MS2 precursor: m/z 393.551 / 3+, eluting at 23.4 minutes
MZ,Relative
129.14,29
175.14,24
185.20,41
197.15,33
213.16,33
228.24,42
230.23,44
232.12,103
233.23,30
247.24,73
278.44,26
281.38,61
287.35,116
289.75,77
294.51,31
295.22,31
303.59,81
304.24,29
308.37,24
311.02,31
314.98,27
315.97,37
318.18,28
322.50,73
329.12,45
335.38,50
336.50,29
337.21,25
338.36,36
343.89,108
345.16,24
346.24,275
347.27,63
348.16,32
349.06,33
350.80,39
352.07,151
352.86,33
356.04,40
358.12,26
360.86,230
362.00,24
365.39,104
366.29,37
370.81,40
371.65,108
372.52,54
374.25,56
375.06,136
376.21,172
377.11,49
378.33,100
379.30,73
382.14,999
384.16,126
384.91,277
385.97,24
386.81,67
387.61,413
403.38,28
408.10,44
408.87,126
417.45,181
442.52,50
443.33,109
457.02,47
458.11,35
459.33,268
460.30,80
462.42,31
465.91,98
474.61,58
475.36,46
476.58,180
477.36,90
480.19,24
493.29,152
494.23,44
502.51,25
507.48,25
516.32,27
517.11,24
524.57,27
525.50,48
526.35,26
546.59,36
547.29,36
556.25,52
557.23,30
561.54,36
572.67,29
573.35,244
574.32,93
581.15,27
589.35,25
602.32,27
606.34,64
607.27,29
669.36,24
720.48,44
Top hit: QHVQINLNGR, probability 0.99
PTMs: none
Molecular formula: C49H83N19O15
Calculated monoisotopic mass: 1177.6316 Da
Annotation:
175.14,y_1+ +R
232.12,y_2+ +G
346.24,y_3+ +N
459.33,y_4+ +L
573.35,y_5+ +N
287.35,y_5++
343.89,y_6++ +I
493.29,b_4+
606.34,b_5+ +I
303.59,b_5++
720.48,b_6+ +N
360.86,b_6++
417.45,b_7++ +L
337.21,a_3+
387.61,precursor-H2O+++
460.30,y_4+ iso1
494.23,b_4+ iso1
574.32,y_5+ iso1
607.27,b_5+ iso1

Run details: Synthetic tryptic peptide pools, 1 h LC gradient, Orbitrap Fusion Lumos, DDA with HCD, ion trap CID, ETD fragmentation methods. The sample: run type: standard; material: synthetic tryptic peptide pool. MS/MS fragmentation: CID. Fragment masses are of low resolution, good to about 0.5 m/z. Sample: chemically synthesised peptides.